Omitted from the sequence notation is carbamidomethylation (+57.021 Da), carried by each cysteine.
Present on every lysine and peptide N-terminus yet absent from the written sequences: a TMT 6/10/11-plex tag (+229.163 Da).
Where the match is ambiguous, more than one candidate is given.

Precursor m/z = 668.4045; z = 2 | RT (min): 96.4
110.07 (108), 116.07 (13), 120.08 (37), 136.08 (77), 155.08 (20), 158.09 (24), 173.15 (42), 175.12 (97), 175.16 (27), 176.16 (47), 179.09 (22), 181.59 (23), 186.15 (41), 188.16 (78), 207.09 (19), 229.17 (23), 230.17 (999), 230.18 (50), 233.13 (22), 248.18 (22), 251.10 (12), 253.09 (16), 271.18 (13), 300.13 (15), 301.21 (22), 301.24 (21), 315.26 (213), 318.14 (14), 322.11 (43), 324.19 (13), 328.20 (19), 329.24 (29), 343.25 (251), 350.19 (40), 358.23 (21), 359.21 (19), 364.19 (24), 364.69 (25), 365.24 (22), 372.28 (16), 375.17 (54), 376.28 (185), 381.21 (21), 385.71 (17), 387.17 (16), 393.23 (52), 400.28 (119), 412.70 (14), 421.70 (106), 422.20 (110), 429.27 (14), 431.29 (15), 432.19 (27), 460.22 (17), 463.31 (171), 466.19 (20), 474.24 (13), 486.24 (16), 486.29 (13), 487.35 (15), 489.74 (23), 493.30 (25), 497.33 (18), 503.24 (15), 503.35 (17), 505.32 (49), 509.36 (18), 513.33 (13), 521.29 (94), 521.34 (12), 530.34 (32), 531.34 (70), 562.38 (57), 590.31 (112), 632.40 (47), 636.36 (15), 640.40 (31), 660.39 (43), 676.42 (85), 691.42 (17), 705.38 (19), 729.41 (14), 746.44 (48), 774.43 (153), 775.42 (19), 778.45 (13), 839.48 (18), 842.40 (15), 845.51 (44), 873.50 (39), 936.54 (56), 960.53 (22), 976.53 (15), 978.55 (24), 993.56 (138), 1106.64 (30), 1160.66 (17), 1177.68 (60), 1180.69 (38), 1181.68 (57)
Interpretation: LGPYNVSK [very strong]
PTMs: only the fixed ones | Chemical formula: C56[13C]8H104N12[15N]2O16 | Calculated mass: 1334.7964 Da | Explained intensity: 55% | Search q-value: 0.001 | Precursor neutral mass: 1334.794 Da | Peptide ends: one end was not made by the enzyme
Annotated peaks: y(1) = 376.28, y(2) = 463.31, y(3) = 562.38, y(4) = 676.42, y(5) = 839.48, y(6) = 936.54, y(7) = 993.56, b(1) = 343.25, b(2) = 400.28, b(3) = 497.33, b(4) = 660.39, b(5) = 774.43, b(6) = 873.50, b(7) = 960.53, y(7)-NH3 = 976.53, a(1) = 315.26, a(2) = 372.28, a(4) = 632.40, a(5) = 746.44, a(6) = 845.51, int. GPY = 318.14, int. PYN = 375.17, int. GPYN = 432.19, int. PYNV = 474.24, imm Y = 136.08, tag ion = 230.17

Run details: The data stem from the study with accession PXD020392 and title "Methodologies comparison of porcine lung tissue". The material is from Sus scrofa domesticus. Proteins were cut into peptides with trypsin. Instrument used: Orbitrap Fusion Lumos. Fragmentation used: HCD.